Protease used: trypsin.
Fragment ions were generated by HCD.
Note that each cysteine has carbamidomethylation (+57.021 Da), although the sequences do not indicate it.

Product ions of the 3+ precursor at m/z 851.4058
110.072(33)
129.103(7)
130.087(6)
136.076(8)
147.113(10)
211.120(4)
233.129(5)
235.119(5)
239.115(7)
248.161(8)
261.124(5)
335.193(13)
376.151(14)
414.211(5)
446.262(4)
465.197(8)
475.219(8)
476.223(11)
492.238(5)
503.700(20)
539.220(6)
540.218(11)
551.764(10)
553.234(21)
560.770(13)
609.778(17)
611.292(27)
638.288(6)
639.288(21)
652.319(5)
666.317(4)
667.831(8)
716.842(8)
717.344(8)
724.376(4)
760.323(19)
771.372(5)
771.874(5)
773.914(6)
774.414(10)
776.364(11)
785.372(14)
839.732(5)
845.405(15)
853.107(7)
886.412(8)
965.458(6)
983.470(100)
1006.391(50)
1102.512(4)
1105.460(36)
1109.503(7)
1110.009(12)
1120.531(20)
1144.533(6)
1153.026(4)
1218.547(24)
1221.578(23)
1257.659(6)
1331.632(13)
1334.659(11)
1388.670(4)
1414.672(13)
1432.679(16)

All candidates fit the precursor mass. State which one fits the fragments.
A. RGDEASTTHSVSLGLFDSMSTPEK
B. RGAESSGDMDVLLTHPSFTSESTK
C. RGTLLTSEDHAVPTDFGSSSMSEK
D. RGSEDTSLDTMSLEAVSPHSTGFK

Option: B; peptide: RGAESSGDMDVLLTHPSFTSESTK.

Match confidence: high
Matched peaks:
  983.47 y9+
  1006.39 b10+
  1105.46 b11+
  110.07 immonium H
  611.29 y11++
  1218.55 b12+
  1221.58 y11+
  553.23 b11++
  503.70 b10++
  1120.53 y10+
  760.32 b8+
  609.78 b12++
  1432.68 b14+
  845.41 precursor-H2O+++
  785.37 b15++
  560.77 y10++
  1331.63 b13+
  335.19 y3+
  1414.67 b14-H2O+
  1110.01 b21++ isotope
  776.36 b15-H2O++
  1334.66 y12+
  551.76 y10-H2O++
  147.11 y1+
  774.41 y14++ isotope
  717.34 b14++ isotope
  886.41 y8+
  465.20 int(FTSE)
  248.16 y2+
  667.83 y12++
  716.84 b14++
  239.12 int(TH)
  1109.50 b21++
  129.10 y1-H2O+
  965.46 y9-H2O+
  773.91 y14++
  130.09 y1-NH3+
  414.21 b4+
  652.32 y6+
  235.12 int(HP)
  492.24 y9++
  724.38 y13++
  1153.03 b22++
  666.32 b13++
  1102.51 y10-H2O+
  211.12 int(TH-CO)